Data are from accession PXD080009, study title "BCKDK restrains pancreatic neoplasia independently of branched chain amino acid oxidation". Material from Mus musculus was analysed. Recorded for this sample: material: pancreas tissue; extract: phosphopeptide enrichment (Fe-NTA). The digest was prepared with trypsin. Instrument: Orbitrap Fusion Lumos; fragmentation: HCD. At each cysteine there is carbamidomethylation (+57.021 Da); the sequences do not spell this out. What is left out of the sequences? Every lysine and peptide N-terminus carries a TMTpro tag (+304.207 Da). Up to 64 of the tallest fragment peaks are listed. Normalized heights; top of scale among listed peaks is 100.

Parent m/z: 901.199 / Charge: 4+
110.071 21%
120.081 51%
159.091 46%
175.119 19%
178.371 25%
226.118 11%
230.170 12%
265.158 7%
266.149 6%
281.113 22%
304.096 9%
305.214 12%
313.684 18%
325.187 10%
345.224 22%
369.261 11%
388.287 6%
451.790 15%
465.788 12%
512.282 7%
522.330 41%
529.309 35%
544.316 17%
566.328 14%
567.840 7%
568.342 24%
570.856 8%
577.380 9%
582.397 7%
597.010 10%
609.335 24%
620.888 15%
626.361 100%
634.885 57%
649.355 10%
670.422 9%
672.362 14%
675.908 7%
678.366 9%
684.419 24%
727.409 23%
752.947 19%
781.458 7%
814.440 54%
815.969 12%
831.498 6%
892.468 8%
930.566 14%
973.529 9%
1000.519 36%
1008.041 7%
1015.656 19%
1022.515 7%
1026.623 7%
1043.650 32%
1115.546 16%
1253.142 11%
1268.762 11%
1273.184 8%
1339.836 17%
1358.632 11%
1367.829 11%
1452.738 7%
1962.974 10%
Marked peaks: y1 +R at 175.119 | y5 at 529.309 | y5 2+ at 265.158 | y6 +P at 626.361 | y6 2+ at 313.684 | y7 +T at 727.409 | y8 +S at 814.440 | y9 +W at 1000.519 | y10 +D at 1115.546 | y12 +NE at 1358.632 | b5 at 831.498 | b6 +V at 930.566 | b6 2+ at 465.788 | b7 +L at 1043.650 | b7 2+ at 522.330 | b8 2+ +P at 570.856 | b9 +Q at 1268.762 | b9 2+ at 634.885 | b10 +V at 1367.829 | b10 2+ at 684.419 | b11 2+ +H at 752.947 | b12 2+ +G at 781.458 | b15 2+ +S[Phospho]WE at 1022.515 | y5-NH3 at 512.282 | y6-NH3 at 609.335 | b7-NH3 at 1026.623 | b10-NH3 2+ at 675.908 | b13-H3PO4 2+ at 815.969 | b15-H3PO4 2+ at 973.529 | a7 at 1015.656 | a10 at 1339.836 | PQ internal at 226.118 | PPA internal at 266.149 | PQV internal at 325.187 | imm(H) at 110.071 | imm(W) at 159.091 | cleaved tag at 305.214
Matches:
- RELAGVLPQVHGS[Phospho]WESLNEDWSTPPASVR (confident, 99%)
Monoisotopic mass: 3600.7687 Da | Bonds covered: 17 of 28 | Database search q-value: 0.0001 | From protein: Cdc42 effector protein 1 (Cdc42ep1, Q91W92) | Residues: 356-384 | Taxon: Mus musculus | Observed mass: 3600.767 Da